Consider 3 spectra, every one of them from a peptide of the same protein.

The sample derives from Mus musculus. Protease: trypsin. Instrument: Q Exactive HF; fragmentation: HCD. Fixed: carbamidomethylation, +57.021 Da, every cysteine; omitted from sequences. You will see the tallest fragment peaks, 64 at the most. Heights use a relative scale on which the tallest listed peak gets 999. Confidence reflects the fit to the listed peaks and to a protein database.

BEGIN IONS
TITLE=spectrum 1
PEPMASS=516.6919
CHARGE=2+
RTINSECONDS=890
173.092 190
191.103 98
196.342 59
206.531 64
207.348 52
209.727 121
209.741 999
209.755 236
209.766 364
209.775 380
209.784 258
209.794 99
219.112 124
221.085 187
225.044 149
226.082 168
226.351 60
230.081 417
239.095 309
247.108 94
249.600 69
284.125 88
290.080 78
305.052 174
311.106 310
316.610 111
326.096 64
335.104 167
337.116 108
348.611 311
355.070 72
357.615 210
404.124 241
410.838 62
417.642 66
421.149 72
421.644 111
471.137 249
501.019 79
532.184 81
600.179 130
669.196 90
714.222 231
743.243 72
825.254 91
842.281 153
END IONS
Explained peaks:
| m/z | ion |
|---|---|
| 191.103 | y2 |
| 311.106 | b2 |
| 471.137 | b3 |
| 600.179 | b4 |
| 714.222 | b5 |
| 842.281 | b6 |
| 173.092 | y2-H2O |
| 247.108 | b2-CH4SO |
| 825.254 | b6-NH3 |
Proposed peptide: YM(ox)CENQAT
Probability correct: 99%

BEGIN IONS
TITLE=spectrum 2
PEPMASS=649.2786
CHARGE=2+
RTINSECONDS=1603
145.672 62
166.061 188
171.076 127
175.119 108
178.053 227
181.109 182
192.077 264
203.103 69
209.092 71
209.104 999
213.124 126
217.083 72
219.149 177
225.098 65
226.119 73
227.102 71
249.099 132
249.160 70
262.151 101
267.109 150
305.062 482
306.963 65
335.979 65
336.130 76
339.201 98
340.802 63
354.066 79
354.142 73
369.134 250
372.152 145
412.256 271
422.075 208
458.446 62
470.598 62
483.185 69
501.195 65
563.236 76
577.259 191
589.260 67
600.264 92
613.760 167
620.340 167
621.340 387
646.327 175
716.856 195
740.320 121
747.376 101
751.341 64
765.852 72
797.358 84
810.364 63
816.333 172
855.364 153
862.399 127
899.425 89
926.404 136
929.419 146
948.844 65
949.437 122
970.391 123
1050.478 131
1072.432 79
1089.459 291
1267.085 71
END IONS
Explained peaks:
| m/z | ion |
|---|---|
| 372.152 | y3 |
| 501.195 | y4 |
| 600.264 | y5 |
| 816.333 | y7 |
| 929.419 | y8 |
| 1089.459 | y9 |
| 613.760 | y10++ |
| 209.104 | b2 |
| 369.134 | b3 |
| 797.358 | b7 |
| 926.404 | b8 |
| 217.083 | y2-H2O |
| 354.142 | y3-H2O |
| 483.185 | y4-H2O |
| 181.109 | a2 |
Proposed peptide: AHCLSEVEHDT
Probability correct: 99%

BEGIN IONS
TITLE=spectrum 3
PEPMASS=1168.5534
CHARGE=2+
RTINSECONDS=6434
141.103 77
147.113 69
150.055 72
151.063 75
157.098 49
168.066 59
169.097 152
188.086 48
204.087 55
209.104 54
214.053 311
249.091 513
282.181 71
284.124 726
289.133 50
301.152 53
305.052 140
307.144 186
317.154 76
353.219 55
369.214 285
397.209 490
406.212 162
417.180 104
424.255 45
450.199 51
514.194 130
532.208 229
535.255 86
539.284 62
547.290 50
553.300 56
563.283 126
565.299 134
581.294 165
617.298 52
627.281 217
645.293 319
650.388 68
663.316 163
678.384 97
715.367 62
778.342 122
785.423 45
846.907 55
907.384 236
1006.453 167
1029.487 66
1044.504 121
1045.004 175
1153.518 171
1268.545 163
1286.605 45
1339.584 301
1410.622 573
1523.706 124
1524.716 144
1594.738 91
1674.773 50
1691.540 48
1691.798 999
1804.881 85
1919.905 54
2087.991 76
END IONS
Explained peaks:
| m/z | ion |
|---|---|
| 147.113 | y1 |
| 307.144 | y2 |
| 406.212 | y3 |
| 535.255 | y4 |
| 663.316 | y5 |
| 778.342 | y6 |
| 907.384 | y7 |
| 1006.453 | y8 |
| 1153.518 | y9 |
| 1268.545 | y10 |
| 1339.584 | y11 |
| 1410.622 | y12 |
| 1523.706 | y13 |
| 1594.738 | y14 |
| 1691.798 | y15 |
| 1804.881 | y16 |
| 1919.905 | y17 |
| 2087.991 | y19 |
| 1044.504 | y19++ |
| 249.091 | b2 |
| 417.180 | b4 |
| 532.208 | b5 |
| 645.293 | b6 |
| 289.133 | y2-H2O |
| 1674.773 | y15-NH3 |
| 514.194 | b5-H2O |
| 581.294 | b6-CH4SO |
| 627.281 | b6-H2O |
| 617.298 | a6 |
| 141.103 | internal PA-CO |
| 169.097 | internal PA |
| 282.181 | internal LPA |
| 284.124 | internal PAD |
| 353.219 | internal PAIA |
| 397.209 | internal PADL |
| 424.255 | internal PAIAA |
| 539.284 | internal PAIAAD |
| 565.299 | internal PADLPA |
| 1045.004 | y19++ 13C |
| 1524.716 | y13 13C |
Proposed peptide: TM(ox)PADLPAIAADFVEDQEVCK
Probability correct: 90%

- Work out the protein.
  Albumin (Alb, P07724).

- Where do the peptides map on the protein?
  YMCENQAT (287-294), AHCLSEVEHDT (311-321), TMPADLPAIAADFVEDQEVCK (321-341).

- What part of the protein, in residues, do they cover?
  6% of the protein: 39 of 608 residues.